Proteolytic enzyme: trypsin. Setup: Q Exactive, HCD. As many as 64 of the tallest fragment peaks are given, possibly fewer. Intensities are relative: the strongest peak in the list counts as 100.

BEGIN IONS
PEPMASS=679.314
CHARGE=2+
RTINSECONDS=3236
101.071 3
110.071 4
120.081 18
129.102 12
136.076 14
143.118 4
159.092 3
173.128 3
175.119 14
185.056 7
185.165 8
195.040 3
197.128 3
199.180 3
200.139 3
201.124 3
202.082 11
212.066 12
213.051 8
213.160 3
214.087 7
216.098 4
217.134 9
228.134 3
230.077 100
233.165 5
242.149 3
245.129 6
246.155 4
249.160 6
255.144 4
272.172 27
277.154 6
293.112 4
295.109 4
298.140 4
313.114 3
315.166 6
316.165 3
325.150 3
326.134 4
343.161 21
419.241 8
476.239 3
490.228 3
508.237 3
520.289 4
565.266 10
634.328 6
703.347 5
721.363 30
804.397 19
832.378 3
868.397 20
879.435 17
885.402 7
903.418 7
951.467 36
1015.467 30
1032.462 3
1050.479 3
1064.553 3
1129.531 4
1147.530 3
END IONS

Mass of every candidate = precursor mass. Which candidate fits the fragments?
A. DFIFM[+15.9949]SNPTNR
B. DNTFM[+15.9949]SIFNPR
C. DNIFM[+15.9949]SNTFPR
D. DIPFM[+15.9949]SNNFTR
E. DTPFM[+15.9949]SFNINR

Answer C: DNIFM[+15.9949]SNTFPR. Matched b and y ions per candidate: 1 for A, 3 for B, 12 for C, 5 for D and 1 for E.

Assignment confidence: confident
Assigned peaks: Imm-F = 120.08, y1+ = 175.12, int(NI-CO) = 200.14, a2+ = 202.08, b2-H2O+ = 212.07, b2-NH3+ = 213.05, int(NT) = 216.10, int(FP-CO) = 217.13, int(NI) = 228.13, b2+ = 230.08, int(FP) = 245.13, y2-NH3+ = 255.14, y2+ = 272.17, int(FM[+15.9949]) = 295.11, a3+ = 315.17, b3-H2O+ = 325.15, b3-NH3+ = 326.13, b3+ = 343.16, y3+ = 419.24, y8-CH4SO++ = 476.24, b4+ = 490.23, y8++ = 508.24, y4+ = 520.29, y5+ = 634.33, y6-H2O+ = 703.35, y6+ = 721.36, y7-CH4SO+ = 804.40, y7+ = 868.40, y8-CH4SO+ = 951.47, y8+ = 1015.47, y9-CH4SO+ = 1064.55